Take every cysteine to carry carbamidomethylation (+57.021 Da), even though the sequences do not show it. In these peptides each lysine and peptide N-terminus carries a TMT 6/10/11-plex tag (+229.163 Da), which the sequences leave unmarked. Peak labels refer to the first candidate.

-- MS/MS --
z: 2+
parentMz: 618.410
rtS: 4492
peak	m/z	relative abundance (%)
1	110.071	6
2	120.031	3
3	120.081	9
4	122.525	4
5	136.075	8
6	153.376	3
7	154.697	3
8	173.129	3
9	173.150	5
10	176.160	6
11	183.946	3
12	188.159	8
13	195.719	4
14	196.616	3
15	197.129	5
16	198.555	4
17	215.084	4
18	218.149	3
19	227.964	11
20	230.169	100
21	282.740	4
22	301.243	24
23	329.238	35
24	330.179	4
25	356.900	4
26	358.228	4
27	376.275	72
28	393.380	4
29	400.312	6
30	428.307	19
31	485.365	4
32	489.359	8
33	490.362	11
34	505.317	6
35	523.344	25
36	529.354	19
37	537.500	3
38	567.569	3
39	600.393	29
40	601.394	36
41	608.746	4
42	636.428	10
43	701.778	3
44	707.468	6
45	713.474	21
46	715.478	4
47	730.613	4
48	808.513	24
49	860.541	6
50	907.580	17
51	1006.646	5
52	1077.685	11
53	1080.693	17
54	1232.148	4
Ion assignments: 376.275 (y1), 523.344 (y2), 636.428 (y3), 707.468 (y4), 808.513 (y5), 907.580 (y6), 329.238 (b1), 428.307 (b2), 529.354 (b3), 600.393 (b4), 713.474 (b5), 860.541 (b6), 301.243 (a1), 400.312 (a2), 120.081 (imm. F), 230.169 (whole tag)
Leading candidate: VVTALFK
Confidence in the match: confident, 99%
Elemental formula: C54[13C]8H104N10[15N]2O13
Monoisotopic mass: 1234.8055 Da
Explained intensity: 65%
Bonds covered: 6 of 6
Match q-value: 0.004
Protein match: Apolipophorins (apolpp, Q9V496)
Location: 1846-1852
Species: Drosophila melanogaster
Order taken from the database: none

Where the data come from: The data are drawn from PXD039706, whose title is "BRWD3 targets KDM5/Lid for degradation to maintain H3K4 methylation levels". In terms of species, the sample is from Drosophila melanogaster. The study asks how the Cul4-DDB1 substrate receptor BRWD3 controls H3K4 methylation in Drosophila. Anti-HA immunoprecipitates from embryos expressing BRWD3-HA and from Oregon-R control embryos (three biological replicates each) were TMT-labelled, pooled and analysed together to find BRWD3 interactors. 18-24 h embryos lysed in NP40 buffer; anti-HA magnetic bead IP; methanol/chloroform precipitation, trypsin digestion, TMT10plex labelling, pooled; MudPIT (C18/SCX) nanoLC-MS/MS with data-dependent HCD on Orbitrap. Sample details: material: embryos; time: 18-24 h after egg laying; extract: anti-HA immunoprecipitation; mixed conditions: BRWD3-HA IP and Oregon-R control IP, 3 replicates each. Peptides were produced with trypsin as the protease. Which instrument and fragmentation? Orbitrap Fusion and HCD.